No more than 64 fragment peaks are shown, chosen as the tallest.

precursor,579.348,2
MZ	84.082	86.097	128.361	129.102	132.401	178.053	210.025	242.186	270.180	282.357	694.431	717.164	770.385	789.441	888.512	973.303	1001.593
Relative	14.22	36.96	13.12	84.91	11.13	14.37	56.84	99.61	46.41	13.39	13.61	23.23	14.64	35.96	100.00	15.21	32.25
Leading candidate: none found
Neutral mass: 1156.681 Da

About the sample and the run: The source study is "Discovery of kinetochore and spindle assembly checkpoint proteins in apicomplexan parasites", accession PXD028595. The sample comes from Plasmodium berghei anka. Conditions of this sample: strain: ANKA; extract: immunoprecipitation (on-bead digest). MS/MS acquired on Q Exactive HF.